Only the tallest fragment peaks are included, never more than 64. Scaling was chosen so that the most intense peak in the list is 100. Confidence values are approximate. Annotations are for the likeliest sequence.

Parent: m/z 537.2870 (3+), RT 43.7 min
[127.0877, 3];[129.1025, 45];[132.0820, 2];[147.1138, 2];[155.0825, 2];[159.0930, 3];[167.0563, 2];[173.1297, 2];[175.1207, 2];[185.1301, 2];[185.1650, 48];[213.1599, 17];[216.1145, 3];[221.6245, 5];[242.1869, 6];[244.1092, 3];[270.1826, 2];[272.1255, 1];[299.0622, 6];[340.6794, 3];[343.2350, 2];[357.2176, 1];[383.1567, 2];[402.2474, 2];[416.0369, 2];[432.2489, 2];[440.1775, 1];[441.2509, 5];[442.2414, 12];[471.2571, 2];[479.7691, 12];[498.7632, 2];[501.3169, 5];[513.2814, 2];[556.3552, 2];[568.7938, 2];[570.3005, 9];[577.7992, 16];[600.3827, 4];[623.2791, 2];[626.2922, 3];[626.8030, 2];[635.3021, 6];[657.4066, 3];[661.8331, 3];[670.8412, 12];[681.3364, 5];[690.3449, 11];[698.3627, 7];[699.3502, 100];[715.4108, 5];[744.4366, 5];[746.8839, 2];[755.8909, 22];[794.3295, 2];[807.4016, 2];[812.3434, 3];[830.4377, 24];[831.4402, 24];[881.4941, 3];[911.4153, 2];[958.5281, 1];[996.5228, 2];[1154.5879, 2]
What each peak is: 129.1025 = y1-H2O, 147.1138 = y1, 159.0930 = imm. W, 185.1650 = a2, 213.1599 = b2, 216.1145 = int(GW-CO), 242.1869 = a3, 244.1092 = int(GW), 270.1826 = b3, 343.2350 = y3, 432.2489 = y8-H2O 2+, 441.2509 = y8 2+, 498.7632 = y9 2+, 513.2814 = b5, 556.3552 = y5, 568.7938 = y11-H2O 2+, 577.7992 = y11 2+, 657.4066 = y6, 661.8331 = y12-H2O 2+, 670.8412 = y12 2+, 690.3449 = y13-H2O 2+, 699.3502 = y13 2+, 744.4366 = y7, 746.8839 = y14-H2O 2+, 755.8909 = y14 2+, 881.4941 = y8, 996.5228 = y9, 1154.5879 = y11
Candidates, best first:
1. VLGWGTDHSTGRPVK | 0.99
Mods: none | Formula: C71H112N22O21 | Share of listed intensity explained: 66% | Bonds covered: 12 of 14 | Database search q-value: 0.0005 | Taxon: Pristionchus pacificus
Another precursor seems to contribute: LKDDVVNIR, charge 2, m/z 536.31; its peaks: 175.1207 = y1, 402.2474 = y3, 501.3169 = y4, 600.3827 = y5, 715.4108 = y6, 830.4377 = y7, 958.5281 = y8

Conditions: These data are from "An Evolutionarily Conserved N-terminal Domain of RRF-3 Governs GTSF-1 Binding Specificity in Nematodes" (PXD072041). Species listed for the study: Caenorhabditis briggsae and Pristionchus pacificus. The sample was digested using trypsin. Data were collected with HCD fragmentation on Q Exactive Plus.